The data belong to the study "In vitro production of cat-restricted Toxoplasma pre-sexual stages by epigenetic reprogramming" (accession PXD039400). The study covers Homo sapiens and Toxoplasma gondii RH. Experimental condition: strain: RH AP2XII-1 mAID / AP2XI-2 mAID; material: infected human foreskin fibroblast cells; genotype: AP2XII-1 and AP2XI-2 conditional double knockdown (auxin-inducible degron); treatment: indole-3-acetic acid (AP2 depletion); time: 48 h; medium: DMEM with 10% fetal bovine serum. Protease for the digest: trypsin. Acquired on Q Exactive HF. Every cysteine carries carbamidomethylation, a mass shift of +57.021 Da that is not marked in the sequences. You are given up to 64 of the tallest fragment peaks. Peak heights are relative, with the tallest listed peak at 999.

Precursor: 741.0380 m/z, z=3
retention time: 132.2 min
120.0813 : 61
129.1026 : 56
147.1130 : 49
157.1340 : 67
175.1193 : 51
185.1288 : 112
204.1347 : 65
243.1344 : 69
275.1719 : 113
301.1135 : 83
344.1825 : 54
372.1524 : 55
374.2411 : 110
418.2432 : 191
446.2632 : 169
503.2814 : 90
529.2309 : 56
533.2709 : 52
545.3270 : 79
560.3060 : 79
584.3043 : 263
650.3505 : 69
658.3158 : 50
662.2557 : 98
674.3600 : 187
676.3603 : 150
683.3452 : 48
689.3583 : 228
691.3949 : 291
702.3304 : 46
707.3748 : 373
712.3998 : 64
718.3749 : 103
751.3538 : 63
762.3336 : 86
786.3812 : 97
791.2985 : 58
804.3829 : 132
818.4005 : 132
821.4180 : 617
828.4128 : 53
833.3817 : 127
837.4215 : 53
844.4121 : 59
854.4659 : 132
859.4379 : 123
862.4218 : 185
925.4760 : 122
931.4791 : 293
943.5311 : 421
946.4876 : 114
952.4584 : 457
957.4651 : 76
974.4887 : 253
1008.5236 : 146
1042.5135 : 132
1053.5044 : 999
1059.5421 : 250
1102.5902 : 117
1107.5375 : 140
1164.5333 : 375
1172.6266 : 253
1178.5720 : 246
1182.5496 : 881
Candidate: VNQYPSCSLLQLEGVN[Deamidated]DRK
P(correct): 0.90
Modifications: deamidation on N16
Formula: C94H153N27O33S
Monoisotopic mass: 2220.0845 Da
Precursor error: +3.5 ppm
Backbone bonds with an ion: 8 of 18
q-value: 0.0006
Organism: Toxoplasma gondii
Neutral mass: 2220.092 Da
Residues whose order the peaks leave open: V1-L9, G14-V15, D17-R18
Labelled peaks:
120.0813 : 61 n/a
129.1026 : 56 y1-H2O
147.1130 : 49 y1
157.1340 : 67 n/a
175.1193 : 51 n/a
185.1288 : 112 n/a
204.1347 : 65 n/a
243.1344 : 69 n/a
275.1719 : 113 n/a
301.1135 : 83 n/a
344.1825 : 54 n/a
372.1524 : 55 n/a
374.2411 : 110 n/a
418.2432 : 191 y3
446.2632 : 169 n/a
503.2814 : 90 n/a
529.2309 : 56 n/a
533.2709 : 52 y4
545.3270 : 79 n/a
560.3060 : 79 n/a
584.3043 : 263 n/a
650.3505 : 69 n/a
658.3158 : 50 n/a
662.2557 : 98 n/a
674.3600 : 187 n/a
676.3603 : 150 n/a
683.3452 : 48 n/a
689.3583 : 228 y6
691.3949 : 291 n/a
702.3304 : 46 n/a
707.3748 : 373 n/a
712.3998 : 64 n/a
718.3749 : 103 n/a
751.3538 : 63 n/a
762.3336 : 86 n/a
786.3812 : 97 n/a
791.2985 : 58 n/a
804.3829 : 132 n/a
818.4005 : 132 y7
821.4180 : 617 n/a
828.4128 : 53 n/a
833.3817 : 127 n/a
837.4215 : 53 n/a
844.4121 : 59 n/a
854.4659 : 132 n/a
859.4379 : 123 n/a
862.4218 : 185 n/a
925.4760 : 122 n/a
931.4791 : 293 y8
943.5311 : 421 n/a
946.4876 : 114 n/a
952.4584 : 457 n/a
957.4651 : 76 n/a
974.4887 : 253 n/a
1008.5236 : 146 n/a
1042.5135 : 132 y9-NH3
1053.5044 : 999 n/a
1059.5421 : 250 y9
1102.5902 : 117 n/a
1107.5375 : 140 n/a
1164.5333 : 375 n/a
1172.6266 : 253 y10
1178.5720 : 246 n/a
1182.5496 : 881 n/a